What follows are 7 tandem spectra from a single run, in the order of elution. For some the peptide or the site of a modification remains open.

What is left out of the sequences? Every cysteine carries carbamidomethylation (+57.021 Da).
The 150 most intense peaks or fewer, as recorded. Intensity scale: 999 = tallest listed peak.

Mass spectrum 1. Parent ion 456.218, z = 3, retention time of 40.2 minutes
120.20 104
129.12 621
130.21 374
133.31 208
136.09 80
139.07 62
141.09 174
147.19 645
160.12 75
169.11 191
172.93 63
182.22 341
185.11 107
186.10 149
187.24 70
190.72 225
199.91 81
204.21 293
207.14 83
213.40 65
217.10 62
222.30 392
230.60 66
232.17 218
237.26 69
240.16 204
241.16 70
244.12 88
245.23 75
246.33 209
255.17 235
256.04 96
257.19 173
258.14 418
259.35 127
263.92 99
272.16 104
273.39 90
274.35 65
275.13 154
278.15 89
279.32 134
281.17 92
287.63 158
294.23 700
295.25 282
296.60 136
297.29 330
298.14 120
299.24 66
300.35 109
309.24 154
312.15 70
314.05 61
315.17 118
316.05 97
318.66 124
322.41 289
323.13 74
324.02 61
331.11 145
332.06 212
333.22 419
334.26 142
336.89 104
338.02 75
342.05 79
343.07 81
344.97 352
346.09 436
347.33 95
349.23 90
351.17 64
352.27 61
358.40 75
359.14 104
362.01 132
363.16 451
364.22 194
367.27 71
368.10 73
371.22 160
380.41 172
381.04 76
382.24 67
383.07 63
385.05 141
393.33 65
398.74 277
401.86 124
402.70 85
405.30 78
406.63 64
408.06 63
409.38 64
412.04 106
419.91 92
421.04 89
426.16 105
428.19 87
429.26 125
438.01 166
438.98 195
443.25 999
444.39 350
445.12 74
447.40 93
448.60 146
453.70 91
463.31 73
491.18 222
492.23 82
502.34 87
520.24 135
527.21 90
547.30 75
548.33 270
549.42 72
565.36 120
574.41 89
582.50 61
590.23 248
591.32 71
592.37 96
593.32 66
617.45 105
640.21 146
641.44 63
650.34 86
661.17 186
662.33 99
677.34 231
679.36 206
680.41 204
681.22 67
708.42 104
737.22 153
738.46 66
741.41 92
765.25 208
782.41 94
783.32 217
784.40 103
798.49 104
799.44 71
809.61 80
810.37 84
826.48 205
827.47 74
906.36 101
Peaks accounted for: y1 +K (147.19) | y2 +Q (275.13) | y3 +A (346.09) | y4 +P (443.25) | y4^2 (222.30) | y5 +F (590.23) | y6 +S (677.34) | b2 +RH (294.23) | b3-H2O (363.16) | a1 or y1-H2O (129.12) | immonium F (120.20) | y4 13C (444.39) | y5 13C (591.32)
Likeliest peptide: RHSQT(ph)SFPAQK - tentative, 55%; or RHS(ph)QTSFPAQK - tentative, 45%
Localization is not certain.

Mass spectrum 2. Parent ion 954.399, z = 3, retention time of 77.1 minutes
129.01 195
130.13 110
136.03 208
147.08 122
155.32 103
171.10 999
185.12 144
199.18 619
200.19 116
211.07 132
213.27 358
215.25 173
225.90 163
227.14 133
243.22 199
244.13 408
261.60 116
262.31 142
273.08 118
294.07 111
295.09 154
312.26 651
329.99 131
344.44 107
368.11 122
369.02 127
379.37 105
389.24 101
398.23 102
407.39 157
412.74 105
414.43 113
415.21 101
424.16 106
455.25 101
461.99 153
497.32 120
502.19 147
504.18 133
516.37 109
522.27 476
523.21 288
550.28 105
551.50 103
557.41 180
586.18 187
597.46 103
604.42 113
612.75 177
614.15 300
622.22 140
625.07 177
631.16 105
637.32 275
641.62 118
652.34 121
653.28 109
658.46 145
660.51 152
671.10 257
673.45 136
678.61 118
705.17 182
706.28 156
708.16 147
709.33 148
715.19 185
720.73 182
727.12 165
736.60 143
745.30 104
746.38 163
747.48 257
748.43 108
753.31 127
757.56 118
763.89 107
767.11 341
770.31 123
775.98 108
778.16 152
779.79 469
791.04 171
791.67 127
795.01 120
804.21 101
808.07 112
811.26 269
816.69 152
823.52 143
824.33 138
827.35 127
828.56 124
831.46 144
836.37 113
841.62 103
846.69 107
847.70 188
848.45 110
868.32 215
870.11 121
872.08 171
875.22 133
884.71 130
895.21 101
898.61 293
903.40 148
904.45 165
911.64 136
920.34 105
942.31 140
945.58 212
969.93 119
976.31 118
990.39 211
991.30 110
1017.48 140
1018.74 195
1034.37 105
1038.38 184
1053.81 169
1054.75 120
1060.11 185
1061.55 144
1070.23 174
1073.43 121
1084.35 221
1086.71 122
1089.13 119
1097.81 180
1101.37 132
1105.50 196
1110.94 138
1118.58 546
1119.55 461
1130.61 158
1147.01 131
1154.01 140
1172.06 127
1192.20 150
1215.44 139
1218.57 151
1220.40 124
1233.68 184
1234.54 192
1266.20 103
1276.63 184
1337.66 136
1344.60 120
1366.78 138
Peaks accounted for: y1 +K (147.08) | y2 +P (244.13) | y3 +Y (407.39) | y5 +NH (658.46) | y6 +S (745.30) | y8 +GT (903.40) | y9 +N (1017.48) | y10 +T (1118.58) | y11 +D (1233.68) | b2 +VV (199.18) | b3 +I (312.26) | b10 (1073.43) | b15-H3PO4^2 (823.52) | a2 (171.10) | immonium Y (136.03) | y10 13C (1119.55)
Likeliest peptide: VVIESNNSDDES(ph)MQDTNGTSNHYPK - tentative, 45%; or VVIESNNS(ph)DDESMQDTNGTSNHYPK - speculative, 30%; or VVIES(ph)NNSDDESMQDTNGTSNHYPK - speculative, 20%
Localization is not certain.

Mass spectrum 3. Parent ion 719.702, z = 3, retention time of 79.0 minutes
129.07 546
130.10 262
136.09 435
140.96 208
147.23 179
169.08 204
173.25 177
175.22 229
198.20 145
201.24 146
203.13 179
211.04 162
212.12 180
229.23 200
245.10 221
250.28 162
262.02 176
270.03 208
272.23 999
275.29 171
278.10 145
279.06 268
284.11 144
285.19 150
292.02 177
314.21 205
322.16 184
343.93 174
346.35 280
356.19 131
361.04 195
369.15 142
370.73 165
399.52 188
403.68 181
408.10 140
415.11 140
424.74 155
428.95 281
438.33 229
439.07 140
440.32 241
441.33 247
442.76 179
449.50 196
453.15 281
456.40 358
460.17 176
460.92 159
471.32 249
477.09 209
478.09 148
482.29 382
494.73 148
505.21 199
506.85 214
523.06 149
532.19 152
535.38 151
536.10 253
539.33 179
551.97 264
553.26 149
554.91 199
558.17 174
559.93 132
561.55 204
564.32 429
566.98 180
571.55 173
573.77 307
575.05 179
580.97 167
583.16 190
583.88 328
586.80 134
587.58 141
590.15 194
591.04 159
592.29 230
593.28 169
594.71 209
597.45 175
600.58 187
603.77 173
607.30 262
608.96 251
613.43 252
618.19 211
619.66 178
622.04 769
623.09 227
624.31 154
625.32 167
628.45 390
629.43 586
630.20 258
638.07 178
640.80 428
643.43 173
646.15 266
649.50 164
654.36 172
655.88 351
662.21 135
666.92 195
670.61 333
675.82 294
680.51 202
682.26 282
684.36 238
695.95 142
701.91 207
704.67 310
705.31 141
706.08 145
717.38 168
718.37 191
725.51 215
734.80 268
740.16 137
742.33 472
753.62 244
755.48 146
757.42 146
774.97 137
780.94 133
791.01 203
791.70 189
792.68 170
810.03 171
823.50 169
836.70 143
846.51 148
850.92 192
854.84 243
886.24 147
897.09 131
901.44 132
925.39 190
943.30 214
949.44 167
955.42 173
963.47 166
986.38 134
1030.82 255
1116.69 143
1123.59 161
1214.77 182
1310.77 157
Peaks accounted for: y1 +K (147.23) | y2 +K (275.29) | y7 (628.45) | y8 +N (742.33) | y12 (1116.69) | y14 +PP (1310.77) | y14^2 (655.88) | y15^2 +P (704.67) | y1-H2O (129.07) | b8-H3PO4 (846.51) | a3 or y3-H2O (314.21) | b4 or y5-H2O (456.40)
Likeliest peptide: INNNIT(ph)PPPSSSLNPGAAGKK - firm, 98%
Formula: C89H150N27O33P | Explained intensity: 11% | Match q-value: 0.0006

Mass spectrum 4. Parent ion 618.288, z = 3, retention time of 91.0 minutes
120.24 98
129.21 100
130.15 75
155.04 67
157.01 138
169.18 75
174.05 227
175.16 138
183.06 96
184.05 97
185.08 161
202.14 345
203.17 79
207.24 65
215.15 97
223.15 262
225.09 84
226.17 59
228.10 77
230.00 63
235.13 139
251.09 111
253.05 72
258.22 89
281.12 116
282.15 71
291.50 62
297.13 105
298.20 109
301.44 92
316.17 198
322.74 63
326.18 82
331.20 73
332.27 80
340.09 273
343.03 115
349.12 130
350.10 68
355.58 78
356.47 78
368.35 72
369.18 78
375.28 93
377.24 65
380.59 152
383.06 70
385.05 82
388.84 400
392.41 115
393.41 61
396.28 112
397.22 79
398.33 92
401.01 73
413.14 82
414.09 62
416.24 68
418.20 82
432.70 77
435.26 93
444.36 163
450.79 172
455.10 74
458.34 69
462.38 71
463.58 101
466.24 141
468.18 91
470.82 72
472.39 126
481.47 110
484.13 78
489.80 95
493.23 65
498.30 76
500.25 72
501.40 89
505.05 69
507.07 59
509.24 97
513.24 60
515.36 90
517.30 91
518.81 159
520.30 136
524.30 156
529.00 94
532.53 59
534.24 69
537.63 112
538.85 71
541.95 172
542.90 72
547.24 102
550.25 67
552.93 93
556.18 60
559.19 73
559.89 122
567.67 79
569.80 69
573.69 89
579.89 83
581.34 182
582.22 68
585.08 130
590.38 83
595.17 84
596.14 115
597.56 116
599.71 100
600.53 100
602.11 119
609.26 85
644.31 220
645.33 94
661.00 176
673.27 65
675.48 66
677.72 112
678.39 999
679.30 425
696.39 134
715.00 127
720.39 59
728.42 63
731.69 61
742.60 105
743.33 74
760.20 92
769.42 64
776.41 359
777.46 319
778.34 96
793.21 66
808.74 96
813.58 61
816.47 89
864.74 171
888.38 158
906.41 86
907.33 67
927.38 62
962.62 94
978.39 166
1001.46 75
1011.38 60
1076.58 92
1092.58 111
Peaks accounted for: y1 +R (175.16) | y5 (679.30) | y6 +P (776.41) | y6^2 (388.84) | y9 +NSV (1076.58) | y13^2 (769.42) | b2 +NS (202.14) | b3 +N (316.17) | b5 +NS (517.30) | b9 (978.39) | y2-H3PO4 (258.22) | y4-H3PO4 (444.36) | y4-H2O (524.30) | y5-H3PO4 (581.34) | y6-H3PO4 (678.39) | y13-H3PO4^2 (720.39) | b2-NH3 (185.08) | b3-H2O (298.20) | b4-NH3 (413.14) | b5-NH3 (500.25) | b9^2 or y9-H3PO4^2 (489.80) | immonium F (120.24) | y5-H3PO4 13C (582.22)
Likeliest peptide: NSNNSFLNSVPHSVT(ph)R - fair, 65%; or NSNNSFLNSVPHS(ph)VTR - speculative, 30%
Localization is not certain.

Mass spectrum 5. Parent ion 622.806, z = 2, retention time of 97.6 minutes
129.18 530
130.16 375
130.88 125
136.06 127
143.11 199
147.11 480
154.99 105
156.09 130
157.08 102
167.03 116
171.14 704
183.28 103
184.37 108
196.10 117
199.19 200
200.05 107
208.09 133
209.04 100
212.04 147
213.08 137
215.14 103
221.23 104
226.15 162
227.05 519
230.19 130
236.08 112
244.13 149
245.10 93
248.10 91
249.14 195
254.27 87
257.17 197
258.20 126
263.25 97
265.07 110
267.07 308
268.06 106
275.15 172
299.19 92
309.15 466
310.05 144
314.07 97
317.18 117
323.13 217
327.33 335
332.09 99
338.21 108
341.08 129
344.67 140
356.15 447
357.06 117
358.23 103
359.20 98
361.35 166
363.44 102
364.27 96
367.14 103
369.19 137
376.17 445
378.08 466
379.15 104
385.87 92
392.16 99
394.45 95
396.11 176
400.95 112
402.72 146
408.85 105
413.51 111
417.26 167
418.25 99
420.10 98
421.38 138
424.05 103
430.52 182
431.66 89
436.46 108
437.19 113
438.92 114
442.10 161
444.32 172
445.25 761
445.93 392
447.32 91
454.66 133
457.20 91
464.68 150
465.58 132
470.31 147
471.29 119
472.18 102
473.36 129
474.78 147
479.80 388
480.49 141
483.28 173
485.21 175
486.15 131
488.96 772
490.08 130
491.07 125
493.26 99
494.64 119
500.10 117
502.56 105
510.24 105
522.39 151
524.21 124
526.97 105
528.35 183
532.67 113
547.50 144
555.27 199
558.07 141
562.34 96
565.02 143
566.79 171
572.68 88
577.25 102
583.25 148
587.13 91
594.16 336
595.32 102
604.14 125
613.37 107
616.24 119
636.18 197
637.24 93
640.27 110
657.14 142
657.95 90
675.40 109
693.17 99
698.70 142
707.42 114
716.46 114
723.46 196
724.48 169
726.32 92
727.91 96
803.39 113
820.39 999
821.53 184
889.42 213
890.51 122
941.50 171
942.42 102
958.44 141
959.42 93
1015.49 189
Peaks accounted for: y1 +K (147.11) | y2 +Q (275.15) | y3 +T (376.17) | y5 +FL (636.18) | y6 +S (723.46) | y7 +P (820.39) | b2 +LG (171.14) | b3 +S(ph) (338.21) | b4-H3PO4 (327.33) | a2 (143.11) | y9-H3PO4^2 or y4 (488.96) | y5 13C (637.24) | y7 13C (821.53)
Likeliest peptide: LGS(ph)SPSFLTQK - good, 85%; or LGSS(ph)PSFLTQK - speculative, 15%
Localization is not certain.
Formula: C52H86N13O20P | Explained intensity: 19% | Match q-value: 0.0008

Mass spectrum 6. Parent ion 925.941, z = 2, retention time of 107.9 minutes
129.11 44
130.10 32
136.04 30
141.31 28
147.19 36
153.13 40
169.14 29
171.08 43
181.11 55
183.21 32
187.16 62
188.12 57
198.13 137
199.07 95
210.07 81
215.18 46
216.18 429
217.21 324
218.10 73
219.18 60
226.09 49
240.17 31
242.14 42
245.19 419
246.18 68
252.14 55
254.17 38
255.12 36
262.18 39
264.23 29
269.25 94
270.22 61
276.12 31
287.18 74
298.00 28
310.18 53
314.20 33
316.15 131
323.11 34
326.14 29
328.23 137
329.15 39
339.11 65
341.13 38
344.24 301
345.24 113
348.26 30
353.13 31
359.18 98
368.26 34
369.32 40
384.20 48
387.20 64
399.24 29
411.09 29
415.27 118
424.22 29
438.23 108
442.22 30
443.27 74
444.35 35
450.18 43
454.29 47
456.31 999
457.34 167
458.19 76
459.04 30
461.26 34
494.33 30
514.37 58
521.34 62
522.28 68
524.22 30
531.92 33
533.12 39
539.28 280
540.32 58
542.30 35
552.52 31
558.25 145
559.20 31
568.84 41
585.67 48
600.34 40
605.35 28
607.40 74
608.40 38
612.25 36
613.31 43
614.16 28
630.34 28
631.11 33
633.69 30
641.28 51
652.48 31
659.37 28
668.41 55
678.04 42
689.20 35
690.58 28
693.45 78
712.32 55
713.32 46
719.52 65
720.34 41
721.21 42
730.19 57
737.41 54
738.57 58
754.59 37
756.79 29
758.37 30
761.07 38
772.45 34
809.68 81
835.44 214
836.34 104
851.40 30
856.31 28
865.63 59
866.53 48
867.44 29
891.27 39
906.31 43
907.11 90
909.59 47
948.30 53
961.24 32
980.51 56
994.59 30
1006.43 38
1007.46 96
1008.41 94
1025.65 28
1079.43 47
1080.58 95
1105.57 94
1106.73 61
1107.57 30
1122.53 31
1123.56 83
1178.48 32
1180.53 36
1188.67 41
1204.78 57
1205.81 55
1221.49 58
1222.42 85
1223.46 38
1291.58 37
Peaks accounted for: y1 +K (147.19) | y2 +D (262.18) | y3 +P (359.18) | y4 +P (456.31) | y7 +PTT(ph) (835.44) | y9 +TA (1007.46) | y10 +D (1122.53) | b2 +NT (216.18) | b3 +A (287.18) | b4 +P (384.20) | b6 +FV (630.34) | y2-NH3 (245.19) | y4-H2O (438.23) | y5-H3PO4 (539.28) | y7-H3PO4 (737.41) | y9-H3PO4 (909.59) | y10-NH3 (1105.57) | y11-H3PO4 (1123.56) | y15-H2O^2 (809.68) | b2-H2O (198.13) | b3-H2O (269.25) | b5-NH3 (514.37) | b6-NH3 (613.31) | b7-NH3 (712.32) | y4 13C (457.34) | y5-H3PO4 13C (540.32) | y7 13C (836.34) | y10-NH3 13C (1106.73)
Likeliest peptide: NTAPFVVDTAPTT(ph)PPDK - fair, 80%; or NTAPFVVDTAPT(ph)TPPDK - speculative, 15%
Localization is not certain.

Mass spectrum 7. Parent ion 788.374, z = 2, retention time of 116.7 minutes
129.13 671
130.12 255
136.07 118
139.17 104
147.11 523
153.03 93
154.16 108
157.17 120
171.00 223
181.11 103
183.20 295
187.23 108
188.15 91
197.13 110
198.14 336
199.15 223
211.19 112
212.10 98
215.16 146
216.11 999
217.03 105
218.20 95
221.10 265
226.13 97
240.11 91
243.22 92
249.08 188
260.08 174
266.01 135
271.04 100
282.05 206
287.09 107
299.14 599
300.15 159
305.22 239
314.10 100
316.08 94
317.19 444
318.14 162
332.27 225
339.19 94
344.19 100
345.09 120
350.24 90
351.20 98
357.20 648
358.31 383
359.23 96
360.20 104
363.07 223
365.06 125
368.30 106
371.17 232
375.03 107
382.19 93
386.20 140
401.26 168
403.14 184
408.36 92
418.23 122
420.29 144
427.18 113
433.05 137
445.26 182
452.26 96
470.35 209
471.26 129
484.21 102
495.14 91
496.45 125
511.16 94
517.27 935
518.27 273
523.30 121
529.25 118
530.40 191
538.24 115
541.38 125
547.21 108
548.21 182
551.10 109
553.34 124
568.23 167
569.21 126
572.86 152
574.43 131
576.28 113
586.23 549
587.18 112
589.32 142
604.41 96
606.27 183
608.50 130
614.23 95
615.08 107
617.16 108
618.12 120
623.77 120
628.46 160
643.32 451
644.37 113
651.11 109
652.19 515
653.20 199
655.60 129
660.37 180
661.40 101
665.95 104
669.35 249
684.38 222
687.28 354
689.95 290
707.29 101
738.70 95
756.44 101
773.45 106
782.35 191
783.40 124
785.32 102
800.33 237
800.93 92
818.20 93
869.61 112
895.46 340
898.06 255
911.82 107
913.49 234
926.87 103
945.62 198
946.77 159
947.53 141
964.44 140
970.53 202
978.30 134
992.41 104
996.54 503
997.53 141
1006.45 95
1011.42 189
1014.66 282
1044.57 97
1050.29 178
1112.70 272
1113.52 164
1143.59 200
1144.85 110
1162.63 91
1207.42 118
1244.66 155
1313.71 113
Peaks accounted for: y1 +K (147.11) | y2 +A (218.20) | y3 +S (305.22) | y4 +D (420.29) | y5 +P (517.27) | y6 +S(ph) (684.38) | y7 +T (785.32) | y9 +LL (1011.42) | b2 +TN (216.11) | b3 +T (317.19) | y1-H2O (129.13) | y6-H3PO4 (586.23) | y7-H3PO4 (687.28) | y8-H3PO4 (800.33) | y9-H3PO4 (913.49) | b2-H2O (198.14) | b3-H2O (299.14) | b5-H2O (547.21) | b5-NH3 (548.21) | b6-H2O (660.37) | b7-H2O (773.45) | y5 13C (518.27) | y6-H3PO4 13C (587.18)
Likeliest peptide: TNTFTLLTS(ph)PDSAK - firm, 98%
Formula: C65H107N16O27P | Explained intensity: 29% | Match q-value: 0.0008

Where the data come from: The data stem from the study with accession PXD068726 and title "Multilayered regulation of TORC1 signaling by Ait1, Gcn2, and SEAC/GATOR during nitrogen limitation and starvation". Sample source (organism): Saccharomyces cerevisiae. Proteins reduced/alkylated (TCEP, iodoacetamide), digested with LysC then trypsin, C18 desalted, phosphopeptides enriched with Ti(IV)-IMAC (flow-through kept for total protein); label-free LC-MS/MS on Orbitrap Fusion Lumos. Proteolytic enzyme: trypsin. Data acquired on Orbitrap Fusion Lumos. Fragment tolerance: 0.5 m/z.